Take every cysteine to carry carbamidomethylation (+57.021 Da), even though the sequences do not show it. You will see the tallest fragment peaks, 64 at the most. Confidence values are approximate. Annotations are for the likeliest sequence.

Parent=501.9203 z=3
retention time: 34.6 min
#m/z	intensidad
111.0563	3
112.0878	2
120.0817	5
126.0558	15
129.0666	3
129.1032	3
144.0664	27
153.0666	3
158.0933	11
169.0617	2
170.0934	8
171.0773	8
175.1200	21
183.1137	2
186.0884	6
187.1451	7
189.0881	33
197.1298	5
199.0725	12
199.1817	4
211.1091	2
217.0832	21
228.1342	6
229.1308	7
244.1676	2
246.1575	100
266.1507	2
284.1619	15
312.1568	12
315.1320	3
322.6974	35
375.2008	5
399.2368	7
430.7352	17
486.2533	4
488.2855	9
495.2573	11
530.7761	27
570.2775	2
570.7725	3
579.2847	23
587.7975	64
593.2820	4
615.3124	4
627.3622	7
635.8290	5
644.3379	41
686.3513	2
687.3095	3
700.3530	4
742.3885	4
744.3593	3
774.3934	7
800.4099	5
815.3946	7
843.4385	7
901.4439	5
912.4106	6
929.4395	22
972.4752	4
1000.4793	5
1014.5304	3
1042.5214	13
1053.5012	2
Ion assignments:
imm. R-NH3	112.09
y1-NH3	158.09
y1	175.12
internal NA	186.09
a2	189.09
b2-H2O	199.07
b2	217.08
internal IN	228.13
y2-NH3	229.13
y2	246.16
b3-H2O	312.16
internal NAE	315.13
y5 2+	322.70
y3	375.20
internal RLE	399.24
y7 2+	430.74
y8-H2O 2+	486.25
y4	488.29
y8 2+	495.26
y9 2+	530.78
y10-NH3 2+	579.28
y10 2+	587.80
y5-NH3	627.36
y11-NH3 2+	635.83
y11 2+	644.34
y12-NH3 2+	686.35
y6-NH3	742.39
y7-NH3	843.44
y8-NH3	972.48
Suggested sequence: DTINAETDRLEAR
Confidence: 0.99
Modified residues: none
Bond coverage: 10 of 12
Residues whose order the peaks leave open: D1-T2, T7-D8

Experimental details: organism=Homo sapiens. Precursors were fragmented using HCD.